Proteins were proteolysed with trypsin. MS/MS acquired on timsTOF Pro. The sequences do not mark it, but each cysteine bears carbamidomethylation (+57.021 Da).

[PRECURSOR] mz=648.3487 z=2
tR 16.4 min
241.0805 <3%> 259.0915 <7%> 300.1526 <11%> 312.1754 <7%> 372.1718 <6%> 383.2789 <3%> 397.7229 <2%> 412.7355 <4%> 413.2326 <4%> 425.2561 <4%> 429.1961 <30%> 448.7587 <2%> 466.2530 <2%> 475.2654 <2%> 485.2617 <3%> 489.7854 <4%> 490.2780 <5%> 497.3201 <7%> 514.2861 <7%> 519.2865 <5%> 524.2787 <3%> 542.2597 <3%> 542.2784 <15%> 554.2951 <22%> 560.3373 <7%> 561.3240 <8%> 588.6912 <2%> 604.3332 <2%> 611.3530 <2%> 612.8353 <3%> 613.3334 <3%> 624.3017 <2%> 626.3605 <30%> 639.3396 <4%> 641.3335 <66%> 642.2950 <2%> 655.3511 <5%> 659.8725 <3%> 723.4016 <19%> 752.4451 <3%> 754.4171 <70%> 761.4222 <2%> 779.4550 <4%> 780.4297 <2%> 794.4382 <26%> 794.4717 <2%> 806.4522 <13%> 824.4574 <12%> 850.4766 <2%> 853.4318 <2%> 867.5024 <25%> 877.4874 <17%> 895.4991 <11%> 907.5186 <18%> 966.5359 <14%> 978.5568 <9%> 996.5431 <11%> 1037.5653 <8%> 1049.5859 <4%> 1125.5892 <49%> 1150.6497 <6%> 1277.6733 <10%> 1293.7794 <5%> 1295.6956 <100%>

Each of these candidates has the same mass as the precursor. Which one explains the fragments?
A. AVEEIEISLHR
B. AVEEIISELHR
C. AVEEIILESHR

Result: B, AVEEIISELHR. Matching b and y ions: 10 for A, 12 for B and 10 for C.

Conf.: 99%
Fragment ions: {"241.0805": "int EE-H2O", "259.0915": "int EE", "300.1526": "b3", "312.1754": "y2", "372.1718": "int EEI", "425.2561": "y3", "429.1961": "b4", "485.2617": "int EEII", "514.2861": "a5", "524.2787": "b5-H2O", "542.2784": "b5", "554.2951": "y4", "612.8353": "y10(2+)", "613.3334": "y10(2+) isotope", "624.3017": "y5-NH3", "639.3396": "parent-H2O(2+)", "641.3335": "y5", "754.4171": "y6", "850.4766": "y7-NH3", "853.4318": "b8-H2O", "867.5024": "y7", "996.5431": "y8", "1125.5892": "y9", "1295.6956": "parent"}